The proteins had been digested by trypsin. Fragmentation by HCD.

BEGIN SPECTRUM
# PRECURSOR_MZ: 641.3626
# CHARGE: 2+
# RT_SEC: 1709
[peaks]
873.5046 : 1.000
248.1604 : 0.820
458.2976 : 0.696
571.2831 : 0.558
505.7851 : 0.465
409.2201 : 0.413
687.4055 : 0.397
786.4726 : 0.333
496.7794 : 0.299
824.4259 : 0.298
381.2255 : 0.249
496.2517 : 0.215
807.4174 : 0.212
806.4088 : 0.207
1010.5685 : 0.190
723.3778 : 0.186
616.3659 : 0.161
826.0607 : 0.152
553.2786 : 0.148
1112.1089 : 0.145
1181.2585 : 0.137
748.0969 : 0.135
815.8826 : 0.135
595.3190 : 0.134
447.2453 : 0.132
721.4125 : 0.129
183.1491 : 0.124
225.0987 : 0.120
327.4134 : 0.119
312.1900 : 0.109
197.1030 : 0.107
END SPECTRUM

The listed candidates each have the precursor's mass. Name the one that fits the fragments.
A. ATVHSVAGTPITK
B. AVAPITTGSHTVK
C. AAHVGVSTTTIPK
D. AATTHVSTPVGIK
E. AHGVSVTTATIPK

A, ATVHSVAGTPITK.

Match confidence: very high
Ions assigned: 248.1604 (y2), 458.2976 (y4), 616.3659 (y6), 687.4055 (y7), 786.4726 (y8), 873.5046 (y9), 1010.5685 (y10), 505.7851 (y10^2+), 409.2201 (b4), 496.2517 (b5), 595.3190 (b6), 723.3778 (b8), 824.4259 (b9), 496.7794 (y10-18^2+), 806.4088 (b9-18), 381.2255 (a4), 197.1030 (internal HS-28), 225.0987 (internal HS), 312.1900 (internal TPI), 807.4174 (b9-18 isotope)